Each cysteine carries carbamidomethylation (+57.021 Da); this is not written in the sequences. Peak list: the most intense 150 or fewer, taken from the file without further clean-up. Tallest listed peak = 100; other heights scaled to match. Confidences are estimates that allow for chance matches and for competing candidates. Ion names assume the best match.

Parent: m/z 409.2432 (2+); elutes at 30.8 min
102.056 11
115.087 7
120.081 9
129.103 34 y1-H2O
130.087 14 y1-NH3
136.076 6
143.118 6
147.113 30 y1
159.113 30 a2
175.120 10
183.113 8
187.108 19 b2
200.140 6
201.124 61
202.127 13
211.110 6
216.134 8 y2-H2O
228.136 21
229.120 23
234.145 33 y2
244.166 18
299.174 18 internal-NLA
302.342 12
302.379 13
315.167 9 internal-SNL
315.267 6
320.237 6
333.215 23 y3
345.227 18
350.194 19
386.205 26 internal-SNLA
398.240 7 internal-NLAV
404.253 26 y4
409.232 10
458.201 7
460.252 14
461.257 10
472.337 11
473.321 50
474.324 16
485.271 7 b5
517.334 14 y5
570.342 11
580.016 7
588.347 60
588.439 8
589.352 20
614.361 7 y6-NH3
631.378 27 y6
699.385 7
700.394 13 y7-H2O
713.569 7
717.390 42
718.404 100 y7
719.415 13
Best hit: VSNLAVSK
Confidence: high, 99%
Alternatives: none
PTMs: none
Calculated mass: 816.4705 Da
Bonds covered: 7 of 7
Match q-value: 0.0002
Protein: Meiotic sister-chromatid recombination protein 6, mitochondrial (MSC6, Q08818)
Residues: 626-633
Order not shown by the fragments: none

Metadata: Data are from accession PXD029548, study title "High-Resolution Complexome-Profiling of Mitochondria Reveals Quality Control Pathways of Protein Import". Organism: Saccharomyces cerevisiae. Conditions of this sample: material: isolated mitochondria; extract: digitonin-solubilised protein complexes, blue native gel slice; fraction: gel slice 113. The peptides result from digestion with trypsin. Tandem mass spectra were obtained on Orbitrap Exploris 480.